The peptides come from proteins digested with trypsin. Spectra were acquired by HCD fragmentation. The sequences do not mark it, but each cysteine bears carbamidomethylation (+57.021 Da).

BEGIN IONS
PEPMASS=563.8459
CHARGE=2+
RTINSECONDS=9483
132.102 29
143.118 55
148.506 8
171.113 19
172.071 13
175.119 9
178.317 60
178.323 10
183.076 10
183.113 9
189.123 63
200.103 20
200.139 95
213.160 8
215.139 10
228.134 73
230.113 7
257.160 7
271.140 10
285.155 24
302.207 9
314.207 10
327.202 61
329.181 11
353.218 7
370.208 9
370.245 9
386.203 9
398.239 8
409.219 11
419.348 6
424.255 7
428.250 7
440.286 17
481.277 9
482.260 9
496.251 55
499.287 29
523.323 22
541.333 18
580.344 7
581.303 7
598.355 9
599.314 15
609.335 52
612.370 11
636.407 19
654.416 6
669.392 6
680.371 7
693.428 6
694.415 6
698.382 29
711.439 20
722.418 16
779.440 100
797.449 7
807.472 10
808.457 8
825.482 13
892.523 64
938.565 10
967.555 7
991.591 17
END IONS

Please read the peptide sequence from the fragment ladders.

Precursor record: m/z 563.8459 | charge 2+ | neutral mass 1125.677 Da.

From the C-terminus, the y series, with water plus one proton (19.018) as its origin:
y1 132.102: +113.084 = L/I
y2 189.123: +57.021 = G
y3 302.207: +113.084 = L/I
From: last y ion; to: whole peptide (MH+); difference: 824.48 = residues not identified by this step

With a proton (1.007) as the starting point, the b ladder from the N-terminus reads:
b2 228.134: +227.127 = possibly A + R, or L/I + N, or Q + V
b3 327.202: +99.068 = V
b4 440.286: +113.084 = L/I
b5 541.333: +101.047 = T
b6 654.416: +113.083 = L/I
b7 711.439: +57.023 = G
b8 825.482: +114.043 = N
b9 938.565: +113.083 = L/I
How far from the last b ion to MH+ minus water? 170.11 = possibly A + V, or G + L/I

That gives (227.127 Da)VLTLGNLGL; these steps do not settle the rest. Leu and Ile weigh the same, so both are written L.

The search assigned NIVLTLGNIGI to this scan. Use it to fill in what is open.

227.127: NI, 227.127 by calculation
Its calculated mass is 1125.676 Da, and the precursor gives 1125.677.

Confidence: secure
Peaks accounted for: y1 132.10; y2-H2O 171.11; y2 189.12; a2 200.14; b2 228.13; LGN internal 285.16; y3 302.21; VLT internal 314.21; b3 327.20; TLGN internal 386.20; y4-H2O 398.24; b4 440.29; b5-H2O 523.32; b5 541.33; b6-H2O 636.41; b6 654.42; y7-H2O 669.39; b7-H2O 693.43; b7-NH3 694.42; b7 711.44; b8-H2O 807.47; b8-NH3 808.46; b8 825.48; b9 938.57
Looks chimeric with: AQAVTQVVLGILSYAR [z=3] - y1 175.12; b2 200.10; b3 271.14; b4 370.21; y3 409.22; y4 496.25; b6 599.31; y5 609.34; b7 698.38; y6 722.42; y7 779.44; b8 797.45; y8 892.52; b10 967.56; y9 991.59